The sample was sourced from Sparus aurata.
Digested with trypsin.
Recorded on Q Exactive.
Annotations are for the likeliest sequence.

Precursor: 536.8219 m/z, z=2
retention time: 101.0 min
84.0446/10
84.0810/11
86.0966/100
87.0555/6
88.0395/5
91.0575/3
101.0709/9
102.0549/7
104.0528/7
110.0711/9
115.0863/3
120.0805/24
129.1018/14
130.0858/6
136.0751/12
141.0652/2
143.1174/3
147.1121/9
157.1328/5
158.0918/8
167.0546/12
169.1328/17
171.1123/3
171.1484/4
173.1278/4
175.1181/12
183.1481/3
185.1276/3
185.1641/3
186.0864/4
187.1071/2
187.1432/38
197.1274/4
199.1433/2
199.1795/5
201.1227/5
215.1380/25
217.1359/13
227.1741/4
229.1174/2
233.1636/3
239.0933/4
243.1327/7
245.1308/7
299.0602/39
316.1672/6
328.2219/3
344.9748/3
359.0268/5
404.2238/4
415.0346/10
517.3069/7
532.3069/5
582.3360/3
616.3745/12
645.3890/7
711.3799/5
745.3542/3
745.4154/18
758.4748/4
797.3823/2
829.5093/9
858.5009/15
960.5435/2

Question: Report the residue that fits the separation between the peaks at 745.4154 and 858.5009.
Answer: The gap equals 113.0855 and corresponds to leucine or isoleucine (L/I), which has a residue mass of 113.0841.

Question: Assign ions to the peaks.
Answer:
84.0446  Imm-E-H2O
86.0966  Imm-L/I
101.0709  Imm-Q
102.0549  Imm-E
158.0918  y1-NH3
175.1181  y1
187.1432  a2
197.1274  b2-H2O
199.1795  LI-CO internal
201.1227  EV-CO internal
215.1380  b2
227.1741  LI internal
229.1174  EV internal
243.1327  IE internal
328.2219  b3
404.2238  y3
517.3069  y4
616.3745  y5
745.4154  y6
858.5009  y7

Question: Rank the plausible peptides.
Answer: TLIEVLTQR
Conf.: 0.99

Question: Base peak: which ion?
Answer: That peak, m/z 86.0966, is Imm-L/I: the immonium ion of leucine or isoleucine.

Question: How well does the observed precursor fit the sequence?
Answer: The theoretical value, m/z 536.8217, yields a relative error of +0.4 ppm.

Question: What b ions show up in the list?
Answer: b2 and b3.